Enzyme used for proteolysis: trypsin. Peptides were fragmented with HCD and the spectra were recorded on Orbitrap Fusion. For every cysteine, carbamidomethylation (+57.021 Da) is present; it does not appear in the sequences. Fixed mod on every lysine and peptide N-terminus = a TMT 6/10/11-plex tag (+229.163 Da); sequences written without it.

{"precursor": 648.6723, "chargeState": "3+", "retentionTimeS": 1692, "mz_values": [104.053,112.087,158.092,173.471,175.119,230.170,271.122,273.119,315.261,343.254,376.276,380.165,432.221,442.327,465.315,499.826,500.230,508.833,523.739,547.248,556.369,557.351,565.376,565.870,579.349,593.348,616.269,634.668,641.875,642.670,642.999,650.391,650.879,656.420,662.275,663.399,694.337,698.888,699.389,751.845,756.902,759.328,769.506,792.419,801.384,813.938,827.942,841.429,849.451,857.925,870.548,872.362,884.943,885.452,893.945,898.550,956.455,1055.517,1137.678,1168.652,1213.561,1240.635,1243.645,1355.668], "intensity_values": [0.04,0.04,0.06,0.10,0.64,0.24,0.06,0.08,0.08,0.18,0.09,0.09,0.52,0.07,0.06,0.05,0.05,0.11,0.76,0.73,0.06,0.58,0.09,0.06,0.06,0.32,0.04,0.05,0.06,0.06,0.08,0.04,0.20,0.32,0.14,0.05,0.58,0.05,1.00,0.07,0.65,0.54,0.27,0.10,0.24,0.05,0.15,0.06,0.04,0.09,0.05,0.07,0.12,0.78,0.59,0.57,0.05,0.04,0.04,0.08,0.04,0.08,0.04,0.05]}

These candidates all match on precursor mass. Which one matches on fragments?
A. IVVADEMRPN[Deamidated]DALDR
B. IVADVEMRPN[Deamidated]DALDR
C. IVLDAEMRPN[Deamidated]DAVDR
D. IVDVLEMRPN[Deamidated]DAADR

D
Compare the matched b and y ions: 7 for A, 7 for B, 7 for C and 23 for D.

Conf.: 99%
Peak labels: 175.119: y1+; 432.221: y4+; 547.248: y5+; 662.275: y6+; 759.328: y7+; 380.165: y7++; 523.739: y9++; 694.337: y12++; 751.845: y13++; 801.384: y14++; 343.254: b1+; 442.327: b2+; 557.351: b3+; 656.420: b4+; 769.506: b5+; 898.550: b6+; 593.348: b8++; 641.875: b9++; 699.389: b10++; 756.902: b11++; 792.419: b12++; 827.942: b13++; 885.452: b14++; 158.092: y1-NH3+; 273.119: y2-NH3+; 1168.652: b8-NH3+; 315.261: a1+; 870.548: a6+; 642.670: parent-H2O+++; 642.999: parent-NH3+++; 500.230: internal-MRPN[Deamidated]; 104.053: Imm-M; 112.087: Imm-R-NH3; 230.170: intact tag